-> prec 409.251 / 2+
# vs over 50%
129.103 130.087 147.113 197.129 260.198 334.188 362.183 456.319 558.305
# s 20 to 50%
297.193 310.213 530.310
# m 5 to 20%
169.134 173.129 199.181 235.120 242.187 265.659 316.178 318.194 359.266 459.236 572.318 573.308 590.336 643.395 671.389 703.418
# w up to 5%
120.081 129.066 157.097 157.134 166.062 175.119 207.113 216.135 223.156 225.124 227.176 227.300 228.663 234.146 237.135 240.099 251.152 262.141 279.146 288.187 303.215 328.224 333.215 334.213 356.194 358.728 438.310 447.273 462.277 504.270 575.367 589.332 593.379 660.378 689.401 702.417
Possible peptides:
* [Glu->pyro-Glu]-ELHPVLK: 0.70
Neutral mass: 816.487 Da
Peak identities:
129.103,y1-H2O
130.087,y1-NH3
147.113,y1
197.129,a2
207.113,b2-H2O
223.156,int. LH-CO
225.124,b2
228.663,y4^2+
235.120,int. HP
242.187,y2-H2O
251.152,int. LH
260.198,y2
297.193,y5^2+
310.213,int. PVL
334.188,a3
359.266,y3
362.183,b3
438.310,y4-H2O
447.273,int. LHPV
456.319,y4
459.236,b4
530.310,a5
558.305,b5
593.379,y5
643.395,a6
671.389,b6

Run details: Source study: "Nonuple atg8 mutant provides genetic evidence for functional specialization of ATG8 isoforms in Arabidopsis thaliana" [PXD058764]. The material is from Arabidopsis thaliana. The study tests whether the nine ATG8 isoforms of Arabidopsis thaliana have specialised functions, using a nonuple atg8 mutant complemented with single isoforms. Proximity labelling proteomics (TurboID fused to ATG8A or ATG8H, with TurboID alone as control) in seedlings under nitrogen starvation or control medium identifies isoform-specific interactors. Proteolytic enzyme: trypsin. MS/MS on Orbitrap Exploris 480, fragmentation by HCD.